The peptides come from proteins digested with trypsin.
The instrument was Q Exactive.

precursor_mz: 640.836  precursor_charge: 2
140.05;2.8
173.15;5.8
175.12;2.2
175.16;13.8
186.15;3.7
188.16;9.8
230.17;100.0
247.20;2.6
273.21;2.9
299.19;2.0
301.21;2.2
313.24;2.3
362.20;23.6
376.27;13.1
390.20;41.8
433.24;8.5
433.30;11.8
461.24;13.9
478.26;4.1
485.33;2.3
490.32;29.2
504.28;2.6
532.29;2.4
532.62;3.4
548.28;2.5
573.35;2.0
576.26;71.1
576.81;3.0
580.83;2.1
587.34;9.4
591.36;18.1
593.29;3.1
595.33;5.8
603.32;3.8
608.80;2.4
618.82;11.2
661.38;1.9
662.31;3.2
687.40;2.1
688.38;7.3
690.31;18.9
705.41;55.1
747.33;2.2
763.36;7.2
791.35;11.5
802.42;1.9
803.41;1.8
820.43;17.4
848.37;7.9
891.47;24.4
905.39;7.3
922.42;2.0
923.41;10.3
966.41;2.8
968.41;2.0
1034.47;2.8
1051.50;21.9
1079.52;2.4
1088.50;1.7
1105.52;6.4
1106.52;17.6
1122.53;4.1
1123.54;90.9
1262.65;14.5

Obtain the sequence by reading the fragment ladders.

The precursor's neutral mass is 1279.657 Da, given m/z 640.836 and charge 2+.

The y-ion series, read from the C-terminus, with a start of 19.018 (water plus a proton):
y1 376.27: +357.25 = K(+229.16)
y2 433.30: +57.03 = G
y3 490.32: +57.02 = G
y4 591.36: +101.04 = T
y5 705.41: +114.05 = N
y6 820.43: +115.02 = D
y7 891.47: +71.04 = A
Between the last y ion and the whole peptide (MH+): 389.19 = C(+57.02) with the terminal +229.16

In the b series, reading runs from the N-terminus and begins at a proton (1.007):
b1 390.20: +389.19 = C(+57.02) with the terminal +229.16
b2 461.24: +71.04 = A
b3 576.26: +115.02 = D
b4 690.31: +114.05 = N
b5 791.35: +101.04 = T
b6 848.37: +57.02 = G
b7 905.39: +57.02 = G
Delta mass, final b ion to full peptide (MH+ minus water): 357.26 = K(+229.16)

Match: (tmt)-C(cam)ADNTGGK(tmt), calculated mass 1279.660 Da.

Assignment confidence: 99%
Ions assigned: 230.17 [whole tag] | 576.26 [b_3] | 705.41 [y_5] | 390.20 [b_1] | 490.32 [y_3] | 891.47 [y_7] | 362.20 [a_1] | 690.31 [b_4] | 591.36 [y_4] | 820.43 [y_6] | 461.24 [b_2] | 376.27 [y_1] | 433.30 [y_2] | 791.35 [b_5] | 433.24 [a_2] | 848.37 [b_6] | 688.38 [y_5-NH3] | 905.39 [b_7] | 763.36 [a_5] | 662.31 [a_4] | 687.40 [y_5-H2O] | 573.35 [y_4-H2O] | 802.42 [y_6-H2O] | 803.41 [y_6-NH3]